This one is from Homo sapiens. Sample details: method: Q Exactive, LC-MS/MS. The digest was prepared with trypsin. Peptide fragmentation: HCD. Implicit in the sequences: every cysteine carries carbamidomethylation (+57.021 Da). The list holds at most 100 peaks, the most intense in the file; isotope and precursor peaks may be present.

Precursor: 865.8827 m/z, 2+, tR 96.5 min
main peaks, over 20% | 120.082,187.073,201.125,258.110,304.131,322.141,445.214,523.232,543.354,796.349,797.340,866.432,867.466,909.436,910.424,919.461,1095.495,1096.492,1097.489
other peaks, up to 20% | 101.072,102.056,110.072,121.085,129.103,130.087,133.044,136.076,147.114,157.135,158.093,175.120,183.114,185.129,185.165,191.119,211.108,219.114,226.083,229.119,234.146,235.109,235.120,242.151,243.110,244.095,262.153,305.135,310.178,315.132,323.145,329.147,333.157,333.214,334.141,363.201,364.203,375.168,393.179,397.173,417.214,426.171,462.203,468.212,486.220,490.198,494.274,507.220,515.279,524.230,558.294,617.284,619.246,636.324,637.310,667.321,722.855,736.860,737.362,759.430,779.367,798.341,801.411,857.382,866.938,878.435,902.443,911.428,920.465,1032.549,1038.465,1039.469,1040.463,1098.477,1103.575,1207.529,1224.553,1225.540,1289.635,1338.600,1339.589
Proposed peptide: SSFANQ(+0.98)GEICLCTSR 0.98
Modifications: deamidation on Q6; Formula: C69H111N21O27S2; Calculated mass: 1729.7400 Da; Matched intensity: 35%; Bonds covered: 12 of 14; Source protein: 2-aminomuconic semialdehyde dehydrogenase (ALDH8A1, Q9H2A2); Taxon: Homo sapiens; Stretches of unproven order: S1-F3
Peak annotations: 120.082 immonium F | 304.131 b3-18 | 796.349 y6 | 1095.495 y9 | 523.232 y4 | 322.141 b3 | 909.436 y7 | 636.324 y5 | 363.201 y3 | 175.120 y1 | 1338.600 y11 | 393.179 b4 | 1224.553 y10 | 490.198 b5-17 | 305.135 b3-18 isotope | 262.153 y2 | 102.056 immonium E | 133.044 immonium C(cam) | 507.220 b5 | 333.157 int(FAN) | 315.132 int(ANQ(+0.98)) | 1038.465 y8 | 462.203 int(FANQ(+0.98)) | 121.085 immonium F isotope | 158.093 y1-17 | 619.246 b6-17 | 1207.529 y10-17 | 364.203 y3 isotope | 375.168 b4-18 | 323.145 b3 isotope